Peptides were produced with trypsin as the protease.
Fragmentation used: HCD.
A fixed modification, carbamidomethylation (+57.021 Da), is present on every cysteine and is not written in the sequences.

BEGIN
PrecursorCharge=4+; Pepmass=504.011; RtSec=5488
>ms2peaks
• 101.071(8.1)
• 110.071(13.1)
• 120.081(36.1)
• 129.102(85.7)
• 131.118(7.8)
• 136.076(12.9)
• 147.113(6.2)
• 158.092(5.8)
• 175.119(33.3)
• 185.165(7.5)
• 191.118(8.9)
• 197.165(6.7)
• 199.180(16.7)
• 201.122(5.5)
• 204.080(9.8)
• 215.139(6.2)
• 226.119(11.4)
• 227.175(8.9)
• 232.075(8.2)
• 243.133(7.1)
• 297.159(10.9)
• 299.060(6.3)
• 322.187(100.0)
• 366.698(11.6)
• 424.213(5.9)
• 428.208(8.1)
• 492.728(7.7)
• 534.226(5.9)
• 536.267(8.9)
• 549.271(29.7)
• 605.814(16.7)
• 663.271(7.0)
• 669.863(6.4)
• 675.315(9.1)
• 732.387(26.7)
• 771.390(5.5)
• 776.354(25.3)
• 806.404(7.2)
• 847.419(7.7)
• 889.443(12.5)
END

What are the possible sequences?
KLCASDKILEFDRDFR
Confidence: 99%
Not ruled out: none

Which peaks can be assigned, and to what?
{"175.119": "y1", "322.187": "y2", "297.159": "y4(2+)", "428.208": "y6(2+)", "492.728": "y7(2+)", "549.271": "y8(2+)", "605.814": "y9(2+)", "669.863": "y10(2+)", "806.404": "y13(2+)", "675.315": "b6", "158.092": "y1-NH3", "199.180": "int. IL-CO", "204.080": "int. CA-CO", "215.139": "int. LE-CO", "227.175": "int. IL", "232.075": "int. CA", "243.133": "int. LE", "534.226": "int. FDRD", "120.081": "immonium F"}

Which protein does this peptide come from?
Unconventional myosin-Id (MYO1D, O94832), residues 489 to 504.

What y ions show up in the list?
y1, y2, y4, y6, y7, y8, y9, y10 and y13.

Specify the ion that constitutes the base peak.
Ion y2 is the peak at m/z 322.187: the last 2 residues (FR), charge 1+.

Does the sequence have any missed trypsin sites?
It contains 3, located after K1, K7 and R13.